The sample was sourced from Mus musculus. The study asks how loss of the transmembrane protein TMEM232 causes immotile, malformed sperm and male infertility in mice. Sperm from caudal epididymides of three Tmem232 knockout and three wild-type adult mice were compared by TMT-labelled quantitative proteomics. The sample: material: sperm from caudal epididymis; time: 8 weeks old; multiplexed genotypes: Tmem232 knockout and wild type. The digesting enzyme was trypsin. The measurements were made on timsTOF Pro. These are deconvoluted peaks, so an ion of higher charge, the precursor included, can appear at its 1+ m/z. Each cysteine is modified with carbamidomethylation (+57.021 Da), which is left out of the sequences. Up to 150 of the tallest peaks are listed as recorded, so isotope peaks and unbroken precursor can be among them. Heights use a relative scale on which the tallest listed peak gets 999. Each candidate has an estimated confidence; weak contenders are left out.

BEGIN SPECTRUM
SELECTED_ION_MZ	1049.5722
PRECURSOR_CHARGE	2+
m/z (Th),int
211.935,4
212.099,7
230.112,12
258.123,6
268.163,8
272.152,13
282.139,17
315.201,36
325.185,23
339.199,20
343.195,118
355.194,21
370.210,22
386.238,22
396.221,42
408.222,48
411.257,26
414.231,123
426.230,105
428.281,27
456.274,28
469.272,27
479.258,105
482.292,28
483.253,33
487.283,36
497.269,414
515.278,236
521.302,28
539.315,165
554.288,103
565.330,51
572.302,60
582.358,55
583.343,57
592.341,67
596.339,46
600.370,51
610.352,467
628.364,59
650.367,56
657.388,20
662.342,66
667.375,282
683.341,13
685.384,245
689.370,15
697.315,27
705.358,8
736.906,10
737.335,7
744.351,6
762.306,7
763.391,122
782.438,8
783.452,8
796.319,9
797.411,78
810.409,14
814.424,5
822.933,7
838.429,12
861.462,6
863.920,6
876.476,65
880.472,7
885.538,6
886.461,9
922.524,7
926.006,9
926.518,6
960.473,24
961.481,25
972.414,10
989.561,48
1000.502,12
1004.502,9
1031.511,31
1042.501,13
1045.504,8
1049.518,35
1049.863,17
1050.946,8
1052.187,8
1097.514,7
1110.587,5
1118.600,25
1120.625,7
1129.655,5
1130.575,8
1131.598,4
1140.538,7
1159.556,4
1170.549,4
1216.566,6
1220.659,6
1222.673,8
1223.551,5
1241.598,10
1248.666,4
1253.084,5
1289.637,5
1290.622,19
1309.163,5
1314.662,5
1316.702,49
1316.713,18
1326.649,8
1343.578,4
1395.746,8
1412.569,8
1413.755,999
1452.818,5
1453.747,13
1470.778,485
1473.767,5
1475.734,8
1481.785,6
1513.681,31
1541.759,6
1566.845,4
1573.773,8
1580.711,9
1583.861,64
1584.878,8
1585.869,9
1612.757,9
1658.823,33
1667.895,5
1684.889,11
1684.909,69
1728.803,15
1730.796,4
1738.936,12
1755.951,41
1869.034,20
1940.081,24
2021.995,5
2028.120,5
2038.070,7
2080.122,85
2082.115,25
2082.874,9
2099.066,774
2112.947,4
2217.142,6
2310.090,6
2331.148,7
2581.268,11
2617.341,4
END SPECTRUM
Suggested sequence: ASALATIGPPTELITSEVTAR
Posterior probability: 99%
Calculated monoisotopic mass: 2097.1317 Da
Mass error: -0.9 ppm
Bonds covered: 13 of 20
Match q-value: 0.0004
Protein match: Collagen alpha-1(XIV) chain (Col14a1, Q80X19)
Protein positions: 348-368
Observed mass: 2097.130 Da
Peak identities:
- b3-H2O, 212.099
- b3, 230.112
- internal IGP, 268.163
- a4, 315.201
- b4-H2O, 325.185
- b4, 343.195
- a5, 386.238
- b5-H2O, 396.221
- b5, 414.231
- a6, 487.283
- b6-H2O, 497.269
- b6, 515.278
- a7, 600.370
- b7-H2O, 610.352
- b7, 628.364
- a8, 657.388
- y6, 662.342
- b8-H2O, 667.375
- b8, 685.384
- y7, 763.391
- b9, 782.438
- y8, 876.476
- y18-H2O²⁺, 926.006
- y9, 989.561
- y10, 1118.600
- b13, 1222.673
- y12, 1316.702
- y13-H2O, 1395.746
- y13, 1413.755
- y14-NH3, 1453.747
- y14, 1470.778
- y15-NH3, 1566.845
- y15, 1583.861
- y15 iso1, 1584.878
- y15 iso2, 1585.869
- y16-NH3, 1667.895
- y16, 1684.909
- y17-NH3, 1738.936
- y17, 1755.951
- y18, 1869.034
- y19, 1940.081